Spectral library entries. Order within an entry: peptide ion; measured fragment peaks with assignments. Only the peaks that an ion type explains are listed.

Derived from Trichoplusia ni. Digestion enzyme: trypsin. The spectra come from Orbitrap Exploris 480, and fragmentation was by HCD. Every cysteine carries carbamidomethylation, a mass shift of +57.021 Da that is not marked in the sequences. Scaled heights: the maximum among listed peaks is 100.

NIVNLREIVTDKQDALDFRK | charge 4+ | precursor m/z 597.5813
200.139=100 "a2"
720.731=47 "y18^3"
450.281=34 "y3"
129.102=30 "y1-18"
120.081=28 "immonium F"
864.457=25 "y7"
228.134=22 "b2"
992.516=20 "y8"
749.430=18 "y6"
687.708=17 "y17^3"
560.809=11 "y9^2"
565.309=10 "y4"
668.847=10 "y11^2"
488.250=7 "y8-17^2"
147.113=6 "y1"
975.492=5 "y8-17"
Estimated confidence: very high, 99%

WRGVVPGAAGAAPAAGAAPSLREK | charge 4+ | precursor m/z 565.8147
584.327=100 "y12^2"
729.425=92 "y6"
928.526=67 "y9"
598.346=53 "b5"
752.421=51 "b7"
823.457=42 "b8"
147.113=35 "y1"
200.103=35 "int. GAA"
1167.652=34 "y12"
412.233=33 "b8^2"
619.849=32 "y13^2"
999.563=31 "y10"
297.157=27 "int. PGAA"
570.352=25 "a5"
800.461=24 "y7"
368.193=23 "int. PAAGA"
683.879=22 "y15^2"
129.102=21 "y1-18"
240.134=21 "int. AAP"
271.141=19 "int. AAGA"
390.222=18 "y12^3 M+1"
439.234=18 "b9-17^2"
389.888=17 "y12^3"
226.118=17 "int. PGA"
476.260=16 "b10^2"
447.752=15 "b9^2"
871.501=15 "y8"
Estimated confidence: very high, 99%